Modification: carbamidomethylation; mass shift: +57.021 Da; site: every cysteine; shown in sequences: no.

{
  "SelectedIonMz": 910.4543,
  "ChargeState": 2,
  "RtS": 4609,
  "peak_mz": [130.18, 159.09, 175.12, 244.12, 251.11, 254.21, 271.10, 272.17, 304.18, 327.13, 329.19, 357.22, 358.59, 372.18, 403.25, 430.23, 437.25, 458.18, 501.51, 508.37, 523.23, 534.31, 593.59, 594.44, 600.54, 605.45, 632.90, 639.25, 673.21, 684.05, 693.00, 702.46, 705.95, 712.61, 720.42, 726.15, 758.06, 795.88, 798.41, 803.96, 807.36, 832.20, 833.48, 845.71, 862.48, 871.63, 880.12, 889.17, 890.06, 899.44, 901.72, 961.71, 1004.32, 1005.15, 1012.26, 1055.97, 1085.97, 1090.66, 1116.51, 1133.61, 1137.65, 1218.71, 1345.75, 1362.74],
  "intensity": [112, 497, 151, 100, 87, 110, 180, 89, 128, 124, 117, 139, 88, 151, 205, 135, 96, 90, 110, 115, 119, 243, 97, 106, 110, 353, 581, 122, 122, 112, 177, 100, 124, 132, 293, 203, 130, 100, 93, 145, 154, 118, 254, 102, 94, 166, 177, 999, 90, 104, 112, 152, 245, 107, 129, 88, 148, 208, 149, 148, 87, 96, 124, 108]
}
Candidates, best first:
* LGWTTQEK[+43.0058]LDAMVER (prob. 90%)
Modified residues: carbamylation on K8; Theoretical neutral mass: 1818.8934 Da; Precursor error: +0.3 ppm; Explained intensity: 29%; Backbone bonds with an ion: 10 of 14; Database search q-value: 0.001; Protein's organism: Methylorubrum extorquens
Fragment annotation: 175.12 y1 +R, 304.18 y2 +E, 403.25 y3 +V, 534.31 y4 +M, 605.45 y5 +A, 720.42 y6 +D, 833.48 y7 +L, 1133.61 y9 +EK[+43.0058], 1362.74 y11 +TQ, 357.22 b3 +LGW, 458.18 b4 +T, 798.41 b7-H2O, 329.19 a3, 430.23 a4, 901.72 prec-H2O++, 159.09 immonium W

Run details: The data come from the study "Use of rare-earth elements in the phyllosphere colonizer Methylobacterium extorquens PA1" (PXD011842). Organism: Methylorubrum extorquens PA1. The study examines how rare-earth elements such as La3+ regulate methanol dehydrogenases and other proteins in the phyllosphere bacterium Methylobacterium extorquens PA1. Proteomes of bacteria recovered from Arabidopsis thaliana leaves (in planta) were compared with those of bacteria grown on plates, and La3+-regulated proteins were identified in defined media. The sample: strain: PA1; material: bacterial cells. Enzymatic digestion was performed using trypsin. Fragmentation was carried out by HCD, with Orbitrap Fusion as the instrument. Expect fragment mass errors of up to 0.5 m/z.